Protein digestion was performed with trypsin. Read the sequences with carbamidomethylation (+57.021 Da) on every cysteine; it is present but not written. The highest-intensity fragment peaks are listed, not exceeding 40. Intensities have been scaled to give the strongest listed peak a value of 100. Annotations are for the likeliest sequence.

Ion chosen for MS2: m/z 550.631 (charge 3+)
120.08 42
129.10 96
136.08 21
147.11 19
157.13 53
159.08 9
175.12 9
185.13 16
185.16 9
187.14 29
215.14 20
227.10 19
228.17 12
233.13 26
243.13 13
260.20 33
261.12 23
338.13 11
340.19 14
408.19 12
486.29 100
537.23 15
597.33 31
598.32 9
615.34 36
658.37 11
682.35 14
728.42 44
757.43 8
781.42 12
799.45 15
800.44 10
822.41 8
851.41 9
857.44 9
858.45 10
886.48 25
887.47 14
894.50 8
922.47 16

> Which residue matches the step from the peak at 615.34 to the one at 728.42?
A residue mass of 113.08, that of leucine or isoleucine (L/I), matches the observed gap of 113.08.

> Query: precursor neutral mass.
That works out to 1648.871 Da: (m/z − 1.00728) × 3.

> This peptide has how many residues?
It contains 14 residues.

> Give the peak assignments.
147.11  y1 +K
260.20  y2 +L
486.29  y4 +PE
615.34  y5 +E
728.42  y6 +I
799.45  y7 +A
886.48  y8 +S
228.17  b2 +VK
922.47  b8
129.10  y1-H2O
597.33  y5-H2O
157.13  internal-AI-CO
159.08  internal-SA
185.13  internal-AI
215.14  internal-IE-CO
227.10  internal-EP
233.13  internal-PY-CO
243.13  internal-IE
261.12  internal-PY
340.19  internal-IEP
408.19  internal-PYF
120.08  Imm-F
136.08  Imm-Y

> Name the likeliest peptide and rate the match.
VKPYFESAIEPELK - 99%

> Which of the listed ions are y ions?
y1, y2, y4, y5, y6, y7 and y8.

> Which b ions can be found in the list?
b2 and b8.

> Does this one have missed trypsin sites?
Count: 0.